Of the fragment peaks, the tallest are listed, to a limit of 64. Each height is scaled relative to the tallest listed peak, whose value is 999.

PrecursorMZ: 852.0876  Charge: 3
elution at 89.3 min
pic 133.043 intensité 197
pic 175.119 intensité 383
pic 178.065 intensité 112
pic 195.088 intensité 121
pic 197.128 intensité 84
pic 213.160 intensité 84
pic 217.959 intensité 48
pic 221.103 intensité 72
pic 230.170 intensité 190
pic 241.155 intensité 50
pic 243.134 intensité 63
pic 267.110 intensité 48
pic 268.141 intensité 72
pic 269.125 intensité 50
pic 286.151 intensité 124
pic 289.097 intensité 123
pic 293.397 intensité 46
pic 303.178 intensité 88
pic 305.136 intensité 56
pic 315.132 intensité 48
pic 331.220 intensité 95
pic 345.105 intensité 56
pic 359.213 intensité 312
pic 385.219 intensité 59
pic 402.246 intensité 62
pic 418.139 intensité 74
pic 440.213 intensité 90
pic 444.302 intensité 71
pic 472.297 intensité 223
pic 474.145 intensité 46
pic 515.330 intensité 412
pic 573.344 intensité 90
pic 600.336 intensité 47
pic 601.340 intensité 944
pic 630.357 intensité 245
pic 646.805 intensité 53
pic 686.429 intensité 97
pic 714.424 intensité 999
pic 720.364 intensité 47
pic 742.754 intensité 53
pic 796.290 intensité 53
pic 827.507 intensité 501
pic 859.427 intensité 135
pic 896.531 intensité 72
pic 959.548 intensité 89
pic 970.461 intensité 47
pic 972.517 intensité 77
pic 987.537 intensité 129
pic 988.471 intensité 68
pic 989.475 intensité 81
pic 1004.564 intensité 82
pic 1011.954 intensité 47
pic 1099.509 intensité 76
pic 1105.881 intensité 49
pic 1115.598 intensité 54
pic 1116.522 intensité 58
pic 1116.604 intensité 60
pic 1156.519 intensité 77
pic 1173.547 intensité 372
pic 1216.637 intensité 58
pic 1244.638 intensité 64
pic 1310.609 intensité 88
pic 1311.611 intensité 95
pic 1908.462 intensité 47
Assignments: [(175.119, "y1"), (303.178, "y2"), (402.246, "y3"), (515.330, "y4"), (630.357, "y5"), (859.427, "y7"), (988.471, "y8"), (1116.522, "y9"), (1173.547, "y10"), (1310.609, "y11"), (359.213, "b1"), (472.297, "b2"), (601.340, "b3"), (714.424, "b4"), (827.507, "b5"), (987.537, "b6"), (1115.598, "b7"), (1244.638, "b8"), (286.151, "y2-NH3"), (385.219, "y3-NH3"), (970.461, "y8-H2O"), (1099.509, "y9-NH3"), (1156.519, "y10-NH3"), (646.805, "y11-H2O^2"), (1011.954, "b15-NH3^2"), (331.220, "a1"), (444.302, "a2"), (573.344, "a3"), (686.429, "a4"), (959.548, "a6"), (1216.637, "a8"), (195.088, "int HG"), (213.160, "int LV"), (243.134, "int IE"), (267.110, "int EH"), (289.097, "int C(+57.02)Q"), (315.132, "int GQE"), (345.105, "int NDD"), (418.139, "int C(+57.02)QE"), (474.145, "int ENDD"), (133.043, "imm C(cam)"), (230.170, "whole tag"), (989.475, "y8 isotope"), (1116.604, "b7 isotope"), (1311.611, "y11 isotope")]
Candidate: (+229.16)-EIELLC(+57.02)QEHGQENDDLVQR
Match probability: 0.99
Modified residues: a TMT 6/10/11-plex tag on the N-terminus and carbamidomethylation on C6
Calculated monoisotopic mass: 2553.2332 Da
Bond coverage: 17 of 18
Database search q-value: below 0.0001
Species: Mus musculus
Observed mass: 2553.241 Da

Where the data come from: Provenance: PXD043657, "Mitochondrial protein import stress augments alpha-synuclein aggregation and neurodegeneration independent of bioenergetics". The biological source of the sample is Mus musculus. Sample conditions: material: spinal cord, Triton X-100 insoluble fraction; extract: 0.5% Triton X-100 insoluble fraction. Cleaved with trypsin. Which instrument? Orbitrap Fusion Lumos.